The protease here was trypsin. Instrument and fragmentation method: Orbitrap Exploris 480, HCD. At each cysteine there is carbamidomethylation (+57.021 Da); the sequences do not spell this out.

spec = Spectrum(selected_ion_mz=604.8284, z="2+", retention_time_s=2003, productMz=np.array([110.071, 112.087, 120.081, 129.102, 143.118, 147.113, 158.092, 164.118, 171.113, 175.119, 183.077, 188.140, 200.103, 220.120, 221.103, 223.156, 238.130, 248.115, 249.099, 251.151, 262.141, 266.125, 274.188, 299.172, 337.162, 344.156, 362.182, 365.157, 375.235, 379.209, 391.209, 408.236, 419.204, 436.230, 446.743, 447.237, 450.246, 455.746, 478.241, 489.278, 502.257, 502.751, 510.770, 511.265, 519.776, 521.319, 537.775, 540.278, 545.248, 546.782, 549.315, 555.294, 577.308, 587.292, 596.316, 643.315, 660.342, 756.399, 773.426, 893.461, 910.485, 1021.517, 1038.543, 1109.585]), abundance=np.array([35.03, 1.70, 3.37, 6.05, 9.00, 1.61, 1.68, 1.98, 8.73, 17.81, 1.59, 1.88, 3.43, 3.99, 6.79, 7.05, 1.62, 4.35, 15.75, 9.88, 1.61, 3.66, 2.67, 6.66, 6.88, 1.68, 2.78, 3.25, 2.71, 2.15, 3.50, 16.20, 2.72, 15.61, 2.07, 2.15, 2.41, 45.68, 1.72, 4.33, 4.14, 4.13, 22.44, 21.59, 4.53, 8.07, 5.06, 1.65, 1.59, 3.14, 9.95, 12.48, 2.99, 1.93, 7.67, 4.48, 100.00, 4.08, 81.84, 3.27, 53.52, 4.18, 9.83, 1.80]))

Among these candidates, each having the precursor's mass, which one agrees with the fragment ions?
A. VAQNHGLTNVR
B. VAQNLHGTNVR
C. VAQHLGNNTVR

Answer: C, VAQHLGNNTVR. Matched b and y ions stand at 11 for A, 11 for B and 16 for C.

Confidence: very strong, 99%
Peaks accounted for: 110.071 -> Imm-H, 112.087 -> Imm-R-NH3, 143.118 -> a2, 158.092 -> y1-NH3, 171.113 -> b2, 175.119 -> y1, 200.103 -> internal AQ, 223.156 -> internal HL-CO, 238.130 -> internal QH-CO, 251.151 -> internal HL, 266.125 -> internal QH, 274.188 -> y2, 299.172 -> b3, 337.162 -> internal AQH, 375.235 -> y3, 379.209 -> internal QHL, 408.236 -> a4, 419.204 -> b4-NH3, 436.230 -> b4, 446.743 -> y8-H2O++, 447.237 -> y8-NH3++, 450.246 -> internal AQHL, 455.746 -> y8++, 489.278 -> y4, 510.770 -> y9-H2O++, 511.265 -> y9-NH3++, 519.776 -> y9++, 521.319 -> a5, 546.782 -> y10-NH3++, 549.315 -> b5, 555.294 -> y10++, 596.316 -> precursor-NH3++, 643.315 -> y6-NH3, 660.342 -> y6, 756.399 -> y7-NH3, 773.426 -> y7, 893.461 -> y8-NH3, 910.485 -> y8, 1021.517 -> y9-NH3, 1038.543 -> y9, 1109.585 -> y10